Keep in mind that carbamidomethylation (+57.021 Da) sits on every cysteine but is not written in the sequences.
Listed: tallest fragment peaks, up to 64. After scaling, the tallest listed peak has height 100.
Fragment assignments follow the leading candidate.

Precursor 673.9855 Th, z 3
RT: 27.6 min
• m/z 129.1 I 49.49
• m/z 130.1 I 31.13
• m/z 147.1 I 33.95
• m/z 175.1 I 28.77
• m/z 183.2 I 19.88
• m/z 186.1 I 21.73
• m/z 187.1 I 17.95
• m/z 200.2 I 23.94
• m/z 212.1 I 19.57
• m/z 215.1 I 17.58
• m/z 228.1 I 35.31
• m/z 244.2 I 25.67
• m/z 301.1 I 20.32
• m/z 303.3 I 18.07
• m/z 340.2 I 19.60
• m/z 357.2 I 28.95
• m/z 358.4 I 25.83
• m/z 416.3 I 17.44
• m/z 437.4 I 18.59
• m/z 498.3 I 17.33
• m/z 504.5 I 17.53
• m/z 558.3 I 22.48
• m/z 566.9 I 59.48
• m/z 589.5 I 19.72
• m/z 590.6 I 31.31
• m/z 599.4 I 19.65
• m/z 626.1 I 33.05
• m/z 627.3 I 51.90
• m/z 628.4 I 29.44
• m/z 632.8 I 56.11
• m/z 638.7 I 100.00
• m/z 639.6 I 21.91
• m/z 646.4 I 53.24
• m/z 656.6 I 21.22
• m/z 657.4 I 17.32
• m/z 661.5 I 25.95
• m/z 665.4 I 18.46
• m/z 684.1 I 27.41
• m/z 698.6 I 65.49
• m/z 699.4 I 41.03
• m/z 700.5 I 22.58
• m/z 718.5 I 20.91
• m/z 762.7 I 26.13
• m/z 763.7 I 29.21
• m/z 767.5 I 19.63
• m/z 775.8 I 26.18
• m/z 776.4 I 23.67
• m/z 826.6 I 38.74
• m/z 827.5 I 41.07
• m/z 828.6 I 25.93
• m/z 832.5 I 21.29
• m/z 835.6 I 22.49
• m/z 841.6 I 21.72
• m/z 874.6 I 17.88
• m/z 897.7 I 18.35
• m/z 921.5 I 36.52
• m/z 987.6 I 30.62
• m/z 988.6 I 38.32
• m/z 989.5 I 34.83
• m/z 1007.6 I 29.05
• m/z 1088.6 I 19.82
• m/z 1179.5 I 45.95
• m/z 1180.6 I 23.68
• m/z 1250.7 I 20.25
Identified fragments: [(1179.5, "y11"), (228.1, "b2"), (626.1, "y12²⁺"), (590.6, "y11²⁺"), (1007.6, "y9"), (357.2, "b3"), (175.1, "y1"), (775.8, "y15²⁺"), (661.5, "y13²⁺"), (200.2, "a2"), (1180.6, "y11+i"), (835.6, "y7"), (841.6, "b8"), (832.5, "y16²⁺"), (718.5, "y14²⁺"), (1250.7, "y12"), (340.2, "b3-NH3"), (303.3, "y2"), (504.5, "y9²⁺"), (416.3, "y3"), (498.3, "b10-H2O²⁺")]
Shortlist:
* LNELDNAAGDGDCGTTLKR (99%)
Modified residues: only the fixed ones
Chemical formula: C80H134N26O33S
Calculated mass: 2018.9327 Da
Bonds covered: 12 of 18
Protein's organism: Exaiptasia diaphana
Precursor neutral mass: 2018.935 Da
Order taken from the database: L1-N2, G9-D10, G11-D12, C13-T16

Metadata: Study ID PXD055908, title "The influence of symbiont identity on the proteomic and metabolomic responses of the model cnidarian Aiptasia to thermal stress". Sampled organism(s): Exaiptasia diaphana. Conditions of this sample: material: host tissue fraction (symbionts removed). Proteins were proteolysed with trypsin. The spectra come from Orbitrap Fusion Lumos, and fragmentation was by HCD. Low-resolution MS/MS; allow 0.5 m/z on fragment masses.